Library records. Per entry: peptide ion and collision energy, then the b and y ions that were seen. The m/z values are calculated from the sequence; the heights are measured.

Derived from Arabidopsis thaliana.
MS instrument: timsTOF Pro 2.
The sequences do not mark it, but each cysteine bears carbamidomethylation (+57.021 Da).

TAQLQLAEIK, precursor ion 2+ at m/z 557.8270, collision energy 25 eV
(301.151 0.266) <b3>
(389.239 0.741) <y3>
(414.235 1.000) <b4>
(460.277 0.657) <y4>
(573.361 0.741) <y5>
(701.419 0.434) <y6>
(814.503 0.671) <y7>
(942.562 0.748) <y8>

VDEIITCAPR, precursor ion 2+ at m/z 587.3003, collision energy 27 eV
(343.209 0.431) <y3>
(344.145 0.548) <b3>
(457.229 0.617) <b4>
(503.239 0.463) <y4>
(570.313 0.309) <b5>
(604.287 0.686) <y5>
(717.371 1.000) <y6>
(830.455 0.463) <y7>
(831.392 0.340) <b7>
(959.498 0.495) <y8>
(1074.525 0.309) <y9>

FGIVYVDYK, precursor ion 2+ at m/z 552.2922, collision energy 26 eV
(310.176 1.000) <y2>
(425.203 0.794) <y3>
(524.271 0.641) <y4>
(687.335 0.634) <y5>
(786.403 0.832) <y6>
(794.408 0.573) <b7>
(899.487 0.473) <y7>
(956.509 0.649) <y8>

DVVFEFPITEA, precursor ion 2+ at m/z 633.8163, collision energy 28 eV
(320.145 0.885) <y3>
(433.229 0.740) <y4>
(461.239 0.740) <b4>
(530.282 0.979) <y5>
(590.282 0.750) <b5>
(677.350 1.000) <y6>
(737.350 0.490) <b6>
(834.403 0.698) <b7>
(953.461 0.198) <y8>
(1052.530 0.271) <y9>